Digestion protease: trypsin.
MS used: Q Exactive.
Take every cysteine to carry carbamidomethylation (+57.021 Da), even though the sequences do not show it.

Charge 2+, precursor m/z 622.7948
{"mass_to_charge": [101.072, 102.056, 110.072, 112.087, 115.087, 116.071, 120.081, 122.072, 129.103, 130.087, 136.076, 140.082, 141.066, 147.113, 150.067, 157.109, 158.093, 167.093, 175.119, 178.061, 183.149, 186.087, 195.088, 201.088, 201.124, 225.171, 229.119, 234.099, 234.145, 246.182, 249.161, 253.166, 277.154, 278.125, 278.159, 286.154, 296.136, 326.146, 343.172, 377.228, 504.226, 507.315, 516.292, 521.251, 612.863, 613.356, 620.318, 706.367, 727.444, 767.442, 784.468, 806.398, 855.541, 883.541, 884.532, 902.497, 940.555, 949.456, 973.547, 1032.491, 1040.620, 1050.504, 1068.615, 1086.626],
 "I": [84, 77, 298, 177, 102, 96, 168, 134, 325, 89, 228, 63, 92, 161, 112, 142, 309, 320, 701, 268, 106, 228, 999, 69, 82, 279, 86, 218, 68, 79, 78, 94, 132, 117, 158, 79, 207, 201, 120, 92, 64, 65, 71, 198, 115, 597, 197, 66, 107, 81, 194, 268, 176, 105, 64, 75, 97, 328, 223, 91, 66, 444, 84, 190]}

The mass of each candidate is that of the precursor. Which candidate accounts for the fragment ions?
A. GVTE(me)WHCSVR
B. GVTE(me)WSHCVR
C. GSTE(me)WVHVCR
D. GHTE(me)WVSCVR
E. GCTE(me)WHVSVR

Select D (GHTE(me)WVSCVR).

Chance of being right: 90%
Peak identities: immonium H (110.072), immonium R-NH3 (112.087), y1-H2O (157.109), y1-NH3 (158.093), a2 (167.093), y1 (175.119), b2 (195.088), b3-H2O (278.125), b3 (296.136), y4-NH3 (504.226), y4 (521.251), y5 (620.318), y6 (806.398), y7 (949.456), y8-H2O (1032.491), y8 (1050.504)